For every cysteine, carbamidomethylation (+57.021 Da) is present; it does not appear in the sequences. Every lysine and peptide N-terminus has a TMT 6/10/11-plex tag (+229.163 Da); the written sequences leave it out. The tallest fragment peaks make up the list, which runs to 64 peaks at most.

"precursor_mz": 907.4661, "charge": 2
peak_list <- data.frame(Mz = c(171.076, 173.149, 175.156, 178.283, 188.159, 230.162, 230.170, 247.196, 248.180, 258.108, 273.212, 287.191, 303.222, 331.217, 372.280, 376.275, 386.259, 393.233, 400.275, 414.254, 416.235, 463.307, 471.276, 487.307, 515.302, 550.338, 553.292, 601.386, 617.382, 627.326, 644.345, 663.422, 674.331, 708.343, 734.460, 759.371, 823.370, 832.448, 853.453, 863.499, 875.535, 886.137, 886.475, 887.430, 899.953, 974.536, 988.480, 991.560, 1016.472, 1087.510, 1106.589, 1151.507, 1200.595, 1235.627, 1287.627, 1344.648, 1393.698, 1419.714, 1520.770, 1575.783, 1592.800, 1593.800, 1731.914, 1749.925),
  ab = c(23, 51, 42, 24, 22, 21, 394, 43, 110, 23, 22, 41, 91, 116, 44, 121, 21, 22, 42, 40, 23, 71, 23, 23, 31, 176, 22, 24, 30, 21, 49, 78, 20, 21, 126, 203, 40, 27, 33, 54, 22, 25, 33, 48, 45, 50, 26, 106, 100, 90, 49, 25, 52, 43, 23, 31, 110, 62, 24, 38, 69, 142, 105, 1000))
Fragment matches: y1 376.28, y2 463.31, y3 550.34, y4 663.42, y5 734.46, y6 863.50, y7 991.56, y8 1106.59, y9 1235.63, b1 331.22, b4 708.34, b5 823.37, b8 1151.51, y7-NH3 974.54, y11-CH4SO 1419.71, b2-CH4SO 414.25, b3-CH4SO 515.30, b4-CH4SO 644.35, b5-CH4SO 759.37, b6-CH4SO 887.43, b7-CH4SO 1016.47, b8-CH4SO 1087.51, b9-CH4SO 1200.60, b10-CH4SO 1287.63, a1 303.22, tag ion 230.17
Likeliest peptide: TM(+15.99)TEDQEALSSK, probability 99%
Formula: C69[13C]8H130N16[15N]2O29S
Calculated monoisotopic mass: 1812.9181 Da
Mass error: -0.2 ppm
Bond coverage: 10 of 11
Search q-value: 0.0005
Residues whose order the peaks leave open: M2-T3

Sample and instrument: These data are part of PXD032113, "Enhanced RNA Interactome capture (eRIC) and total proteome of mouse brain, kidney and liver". The biological source of the sample is Mus musculus. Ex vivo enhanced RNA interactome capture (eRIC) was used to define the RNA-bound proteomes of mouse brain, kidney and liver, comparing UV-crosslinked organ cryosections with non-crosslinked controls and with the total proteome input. Sample details: strain: C57BL/6J; genotype: wild type. Protein cleavage by trypsin. Instrument = Orbitrap Fusion Lumos.